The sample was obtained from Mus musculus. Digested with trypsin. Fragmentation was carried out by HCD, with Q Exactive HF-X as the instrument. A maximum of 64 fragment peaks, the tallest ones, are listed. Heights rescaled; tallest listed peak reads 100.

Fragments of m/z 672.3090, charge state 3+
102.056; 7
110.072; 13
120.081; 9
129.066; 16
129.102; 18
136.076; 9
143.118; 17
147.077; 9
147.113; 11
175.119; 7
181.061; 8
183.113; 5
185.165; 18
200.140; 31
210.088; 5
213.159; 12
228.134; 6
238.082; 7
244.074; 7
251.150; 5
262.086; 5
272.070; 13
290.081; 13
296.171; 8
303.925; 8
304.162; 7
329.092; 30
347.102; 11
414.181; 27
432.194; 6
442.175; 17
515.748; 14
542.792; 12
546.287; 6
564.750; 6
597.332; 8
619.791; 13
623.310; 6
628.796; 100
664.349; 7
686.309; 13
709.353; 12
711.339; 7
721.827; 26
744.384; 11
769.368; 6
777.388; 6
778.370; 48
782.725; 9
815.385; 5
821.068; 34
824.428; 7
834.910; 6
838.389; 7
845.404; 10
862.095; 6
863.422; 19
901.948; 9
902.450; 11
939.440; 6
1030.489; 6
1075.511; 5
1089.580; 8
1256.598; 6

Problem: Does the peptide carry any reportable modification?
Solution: Yes. Modification list: carbamidomethylation on C2 and carbamidomethylation on C15.

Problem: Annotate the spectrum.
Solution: 147.113 -> y1 +K, 1030.489 -> y8, 515.748 -> y8^2, 628.796 -> y10^2 +PE, 686.309 -> y11^2 +D, 778.370 -> y13^2 +LA, 834.910 -> y14^2 +I, 863.422 -> y15^2 +G, 290.081 -> b2 +EC[+57.0215], 347.102 -> b3 +G, 129.102 -> y1-H2O, 711.339 -> y5-H2O, 619.791 -> y10-H2O^2, 769.368 -> y13-H2O^2, 272.070 -> b2-H2O, 329.092 -> b3-H2O, 442.175 -> b4-H2O, 102.056 -> a1, 262.086 -> a2, 110.072 -> imm. H, 120.081 -> imm. F

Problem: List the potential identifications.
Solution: EC[+57.0215]GILADPEGPFREC[+57.0215]HK - 99%